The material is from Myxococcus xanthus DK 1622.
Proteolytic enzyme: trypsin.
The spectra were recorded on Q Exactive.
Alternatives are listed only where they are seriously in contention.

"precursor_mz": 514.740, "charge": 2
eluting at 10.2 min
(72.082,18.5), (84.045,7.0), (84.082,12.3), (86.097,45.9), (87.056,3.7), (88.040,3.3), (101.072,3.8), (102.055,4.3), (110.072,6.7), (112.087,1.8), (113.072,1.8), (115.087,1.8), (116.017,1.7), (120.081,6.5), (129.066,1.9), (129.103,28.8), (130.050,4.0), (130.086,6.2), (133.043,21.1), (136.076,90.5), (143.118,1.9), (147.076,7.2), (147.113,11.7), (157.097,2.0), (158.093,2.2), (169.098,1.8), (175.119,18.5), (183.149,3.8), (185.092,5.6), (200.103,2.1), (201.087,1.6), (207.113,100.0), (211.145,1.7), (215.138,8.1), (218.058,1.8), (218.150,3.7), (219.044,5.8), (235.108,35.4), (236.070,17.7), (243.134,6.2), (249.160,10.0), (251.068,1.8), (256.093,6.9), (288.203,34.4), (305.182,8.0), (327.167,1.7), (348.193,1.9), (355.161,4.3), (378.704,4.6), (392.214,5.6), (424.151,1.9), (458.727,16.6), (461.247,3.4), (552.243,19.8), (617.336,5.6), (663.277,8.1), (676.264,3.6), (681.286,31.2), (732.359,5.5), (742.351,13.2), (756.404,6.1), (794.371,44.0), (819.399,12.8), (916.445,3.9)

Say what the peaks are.
147.11: y(1), 218.15: y(2), 305.18: y(3), 392.21: y(4), 552.24: y(5), 681.29: y(6), 794.37: y(7), 235.11: b(2), 348.19: b(3), 129.10: y(1)-18, 130.09: y(1)-17, 663.28: y(6)-18, 207.11: a(2), 215.14: internal-LE-28, 243.13: internal-LE, 84.05: imm. E-18, 84.08: imm. K-17, 86.10: imm. L/I, 102.06: imm. E, 133.04: imm. C(cam), 136.08: imm. Y

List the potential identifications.
- AYLEC(cam)SSAK 99%

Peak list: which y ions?
y1, y2, y3, y4, y5, y6 and y7.

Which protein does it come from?
DUF2378 family protein (MXAN_0658, Q1DEJ7), residues 159 to 167.

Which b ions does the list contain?
b2 and b3.

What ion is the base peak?
That's a(2) at m/z 207.113, in other words the first 2 residues (AY), charge 1+, minus CO.